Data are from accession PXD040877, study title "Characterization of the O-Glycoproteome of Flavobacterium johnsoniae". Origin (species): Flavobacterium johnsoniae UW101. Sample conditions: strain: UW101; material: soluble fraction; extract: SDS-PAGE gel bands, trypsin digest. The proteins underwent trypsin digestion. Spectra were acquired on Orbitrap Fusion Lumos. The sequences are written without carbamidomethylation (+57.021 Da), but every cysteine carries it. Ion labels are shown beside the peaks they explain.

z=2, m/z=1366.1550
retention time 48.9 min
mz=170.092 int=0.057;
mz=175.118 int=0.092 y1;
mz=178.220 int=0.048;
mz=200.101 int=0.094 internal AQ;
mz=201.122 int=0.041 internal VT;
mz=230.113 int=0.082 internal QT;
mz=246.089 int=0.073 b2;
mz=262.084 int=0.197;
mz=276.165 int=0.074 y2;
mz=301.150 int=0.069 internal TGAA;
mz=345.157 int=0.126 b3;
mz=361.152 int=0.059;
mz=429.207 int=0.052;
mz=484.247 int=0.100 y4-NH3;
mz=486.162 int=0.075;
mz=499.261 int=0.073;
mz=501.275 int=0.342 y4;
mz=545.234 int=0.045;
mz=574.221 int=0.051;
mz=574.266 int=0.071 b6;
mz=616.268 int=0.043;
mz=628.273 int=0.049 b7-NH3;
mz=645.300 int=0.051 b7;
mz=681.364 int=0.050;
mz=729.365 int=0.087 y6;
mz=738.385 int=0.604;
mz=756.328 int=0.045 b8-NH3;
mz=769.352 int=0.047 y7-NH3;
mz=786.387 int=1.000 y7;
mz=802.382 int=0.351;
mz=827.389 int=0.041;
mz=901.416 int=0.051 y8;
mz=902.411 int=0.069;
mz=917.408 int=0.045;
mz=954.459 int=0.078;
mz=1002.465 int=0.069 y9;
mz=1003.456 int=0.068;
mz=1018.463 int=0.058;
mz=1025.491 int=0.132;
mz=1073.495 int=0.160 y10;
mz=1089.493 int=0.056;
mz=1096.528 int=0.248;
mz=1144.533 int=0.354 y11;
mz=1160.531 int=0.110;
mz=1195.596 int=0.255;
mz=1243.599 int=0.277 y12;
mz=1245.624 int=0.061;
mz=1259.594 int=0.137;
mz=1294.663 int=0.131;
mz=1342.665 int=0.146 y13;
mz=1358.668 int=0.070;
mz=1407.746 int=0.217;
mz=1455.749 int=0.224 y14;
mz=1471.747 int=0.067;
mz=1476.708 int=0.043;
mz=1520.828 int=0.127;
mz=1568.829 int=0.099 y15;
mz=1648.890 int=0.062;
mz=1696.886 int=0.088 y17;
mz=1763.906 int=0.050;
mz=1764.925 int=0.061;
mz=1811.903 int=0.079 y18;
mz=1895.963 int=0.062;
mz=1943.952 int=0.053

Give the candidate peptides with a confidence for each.
NMVTGAAQM(+15.99)DGAILVVAATDGPMPQTR
Confidence in the match: 0.99

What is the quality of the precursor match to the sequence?
The expected m/z is 1366.1642, making the error -6.8 ppm.